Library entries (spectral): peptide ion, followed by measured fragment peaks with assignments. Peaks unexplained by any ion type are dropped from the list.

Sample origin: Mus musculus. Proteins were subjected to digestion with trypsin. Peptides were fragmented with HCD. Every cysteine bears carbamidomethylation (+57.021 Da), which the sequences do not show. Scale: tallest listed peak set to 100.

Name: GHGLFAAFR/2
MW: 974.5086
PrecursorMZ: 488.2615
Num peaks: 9
86.097 100 Imm-L/I
110.071 53 Imm-H
120.081 48 Imm-F
167.093 22 a2+
175.119 49 y1+
195.087 46 b2+
252.108 17 b3+
611.326 11 y5+
781.429 31 y7+
Match confidence: very likely

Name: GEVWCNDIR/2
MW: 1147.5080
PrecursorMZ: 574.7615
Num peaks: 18
84.045 16 Imm-E-H2O
86.097 83 Imm-L/I
102.055 17 Imm-E
159.077 40 a2+
159.092 67 Imm-W
175.119 48 y1+
187.071 81 b2+
201.123 20 EV-CO internal
229.117 10 EV internal
258.146 13 a3+
286.137 22 b3+
288.203 88 y2+
423.681 20 y6-NH3++
432.194 17 y6++
517.272 23 y4+
677.303 100 y5+
863.381 84 y6+
962.446 21 y7+
Match confidence: near certain

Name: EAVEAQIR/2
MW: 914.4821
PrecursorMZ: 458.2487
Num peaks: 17
72.081 91 Imm-V
84.045 18 Imm-E-H2O
86.097 100 Imm-L/I
101.071 11 Imm-Q
102.055 30 a1+
158.093 8 y1-NH3+
173.092 33 a2+
175.119 58 y1+
183.076 21 b2-H2O+
201.087 27 b2+
282.144 9 b3-H2O+
288.201 23 y2+
416.262 14 y3+
487.299 57 y4+
598.330 14 y5-H2O+
616.339 53 y5+
715.405 15 y6+
Match confidence: near certain